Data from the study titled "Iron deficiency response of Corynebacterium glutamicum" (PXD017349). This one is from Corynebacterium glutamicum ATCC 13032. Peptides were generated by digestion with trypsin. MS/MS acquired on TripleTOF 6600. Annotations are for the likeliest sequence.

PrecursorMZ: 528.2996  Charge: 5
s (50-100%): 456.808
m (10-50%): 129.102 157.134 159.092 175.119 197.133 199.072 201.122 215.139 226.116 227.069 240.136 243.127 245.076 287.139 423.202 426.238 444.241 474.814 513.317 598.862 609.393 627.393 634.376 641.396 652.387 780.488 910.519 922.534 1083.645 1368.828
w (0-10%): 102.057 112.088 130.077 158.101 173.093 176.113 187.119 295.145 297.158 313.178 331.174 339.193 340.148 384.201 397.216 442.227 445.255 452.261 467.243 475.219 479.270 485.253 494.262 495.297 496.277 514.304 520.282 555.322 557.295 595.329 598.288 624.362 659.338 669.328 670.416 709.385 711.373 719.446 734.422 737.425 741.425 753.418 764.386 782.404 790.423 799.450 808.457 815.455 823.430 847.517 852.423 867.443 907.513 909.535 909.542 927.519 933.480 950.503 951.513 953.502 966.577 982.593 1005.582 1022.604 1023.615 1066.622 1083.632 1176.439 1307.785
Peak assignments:
ion	m/z
y1	175.119
y8	982.593
y9	1083.632
y10²⁺	598.862
y11²⁺	634.376
y12	1368.828
b4	444.241
y5-NH3	652.387
y6-NH3	780.488
y9-NH3	1066.622
b4-H2O	426.238
b7-NH3	711.373
b8-NH3	782.404
Rank 1: DSKLINGAIEDLTAITGQKPQLRR
Confidence: 0.90
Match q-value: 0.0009
Protein match: Large ribosomal subunit protein uL5 (rplE, Q8NSZ2)
Location: 51-74
Protein's organism: Corynebacterium glutamicum
Measured neutral mass: 2636.462 Da
Residues the ladder does not order: D1-L4, I5-L12, G17-R23